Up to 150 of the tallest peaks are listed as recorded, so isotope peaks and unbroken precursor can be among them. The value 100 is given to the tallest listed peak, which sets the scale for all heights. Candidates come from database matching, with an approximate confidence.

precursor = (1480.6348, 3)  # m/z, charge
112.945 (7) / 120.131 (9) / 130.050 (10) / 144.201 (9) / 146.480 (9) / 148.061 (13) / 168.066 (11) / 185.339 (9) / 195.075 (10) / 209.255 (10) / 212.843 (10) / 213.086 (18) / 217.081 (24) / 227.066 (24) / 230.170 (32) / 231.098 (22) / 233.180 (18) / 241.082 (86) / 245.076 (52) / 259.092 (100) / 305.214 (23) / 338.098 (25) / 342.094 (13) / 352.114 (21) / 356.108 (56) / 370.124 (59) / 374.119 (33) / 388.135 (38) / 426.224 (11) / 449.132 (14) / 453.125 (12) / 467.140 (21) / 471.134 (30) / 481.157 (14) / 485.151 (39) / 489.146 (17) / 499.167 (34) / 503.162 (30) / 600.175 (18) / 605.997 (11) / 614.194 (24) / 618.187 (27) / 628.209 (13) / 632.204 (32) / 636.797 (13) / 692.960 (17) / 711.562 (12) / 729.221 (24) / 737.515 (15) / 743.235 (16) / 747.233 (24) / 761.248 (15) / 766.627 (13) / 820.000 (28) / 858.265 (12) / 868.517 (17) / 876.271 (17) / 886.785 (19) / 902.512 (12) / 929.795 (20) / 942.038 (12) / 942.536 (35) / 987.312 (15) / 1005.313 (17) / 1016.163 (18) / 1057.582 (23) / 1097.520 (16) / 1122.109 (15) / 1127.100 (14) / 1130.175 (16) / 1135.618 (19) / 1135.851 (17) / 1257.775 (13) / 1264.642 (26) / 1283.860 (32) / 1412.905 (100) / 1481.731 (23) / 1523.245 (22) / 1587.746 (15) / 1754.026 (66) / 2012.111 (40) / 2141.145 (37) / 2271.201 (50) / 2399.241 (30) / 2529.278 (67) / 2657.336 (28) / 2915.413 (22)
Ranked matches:
#1 (+304.21)-K(+304.21)K(+304.21)NEPEDEEEEEEEEEEEDDEEEEEDEE (99%)
Molecular formula: C161[13C]21H274N34[15N]6O87; Precursor error: +1.2 ppm; Explained intensity: 38%; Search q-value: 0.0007; Order not fixed by the main ion series: K2-N3, P5-E6, E17-E27
Ion assignments: y1-H2O 130.050, y1 148.061, y2-H2O 259.092, tag ion 305.214, internal-EEE-H2O 370.124, y3-H2O 374.119, internal-EEE 388.135, internal-EEDD 489.146, y4-H2O 503.162, y5-H2O 632.204, b1 737.515, y6-H2O 761.248, b6(2+) 820.000, b7-H2O(2+) 868.517, b8(2+) 942.038, b13(2+) 1264.642, b3 1283.860, b4 1412.905, b7 1754.026, b9 2012.111, b10 2141.145, b12 2399.241, b14 2657.336, b16 2915.413

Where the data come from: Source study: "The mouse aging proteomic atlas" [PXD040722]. The sample under study is from Mus musculus. Experimental condition: strain: C57BL/6J; genotype: wild type; mixed in run: ages 6, 15, 24 and 30 months. Digestion enzyme: trypsin. For these measurements the instrument was Orbitrap Fusion Lumos.